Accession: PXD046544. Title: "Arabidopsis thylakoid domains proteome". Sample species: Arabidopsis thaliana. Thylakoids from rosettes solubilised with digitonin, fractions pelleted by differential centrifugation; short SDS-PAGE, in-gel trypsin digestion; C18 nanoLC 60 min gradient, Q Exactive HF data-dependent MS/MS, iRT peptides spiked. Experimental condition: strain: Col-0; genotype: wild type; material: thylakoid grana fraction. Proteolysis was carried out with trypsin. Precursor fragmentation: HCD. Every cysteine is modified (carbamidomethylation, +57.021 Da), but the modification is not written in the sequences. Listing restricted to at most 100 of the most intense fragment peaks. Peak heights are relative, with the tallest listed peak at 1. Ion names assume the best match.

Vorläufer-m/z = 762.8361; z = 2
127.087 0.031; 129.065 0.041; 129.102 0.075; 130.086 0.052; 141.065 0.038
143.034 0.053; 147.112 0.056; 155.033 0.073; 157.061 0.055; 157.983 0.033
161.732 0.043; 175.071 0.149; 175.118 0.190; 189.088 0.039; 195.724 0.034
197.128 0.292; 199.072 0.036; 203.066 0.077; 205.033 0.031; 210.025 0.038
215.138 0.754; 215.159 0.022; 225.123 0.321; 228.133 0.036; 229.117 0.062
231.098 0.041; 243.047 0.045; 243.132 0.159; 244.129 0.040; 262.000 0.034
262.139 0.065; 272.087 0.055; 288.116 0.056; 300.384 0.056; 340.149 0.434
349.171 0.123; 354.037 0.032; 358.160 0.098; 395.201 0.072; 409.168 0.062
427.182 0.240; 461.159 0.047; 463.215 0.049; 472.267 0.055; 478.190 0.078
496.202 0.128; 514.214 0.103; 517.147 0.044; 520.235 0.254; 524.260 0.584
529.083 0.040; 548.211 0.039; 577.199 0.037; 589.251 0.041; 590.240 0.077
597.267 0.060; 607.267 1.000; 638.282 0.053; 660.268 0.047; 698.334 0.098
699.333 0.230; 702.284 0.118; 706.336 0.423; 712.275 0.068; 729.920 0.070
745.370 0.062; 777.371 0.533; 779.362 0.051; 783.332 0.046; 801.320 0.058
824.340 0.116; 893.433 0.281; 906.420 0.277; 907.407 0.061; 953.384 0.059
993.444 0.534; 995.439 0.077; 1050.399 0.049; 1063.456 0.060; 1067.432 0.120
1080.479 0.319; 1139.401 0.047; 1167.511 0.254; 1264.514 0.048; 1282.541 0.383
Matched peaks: 147.112: y1 +K | 262.139: y2 +D | 349.171: y3 +S | 463.215: y4 +N | 520.235: y5 +G | 607.267: y6 +S | 706.336: y7 +V | 777.371: y8 +A | 906.420: y9 +E | 993.444: y10 +S | 1080.479: y11 +S | 1167.511: y12 +S | 1282.541: y13 +D | 243.132: b2 +EL | 358.160: b3 +D | 129.102: y1-H2O | 130.086: y1-NH3 | 244.129: y2-H2O | 589.251: y6-H2O | 590.240: y6-NH3 | 1063.456: y11-NH3 | 1264.514: y13-H2O | 225.123: b2-H2O | 340.149: b3-H2O | 427.182: b4-H2O | 514.214: b5-H2O | 801.320: b8-H2O | 215.138: a2 | 157.061: internal SS-H2O | 175.071: internal SS | 203.066: internal DS | 229.117: internal LD | 288.116: internal SEA
Plausible peptides:
1. ELDSSSEAVSGNSDK: 0.99
PTMs: none
Precursor mass error: -0.7 ppm
Intensity explained: 63%
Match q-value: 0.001
Measured neutral mass: 1523.658 Da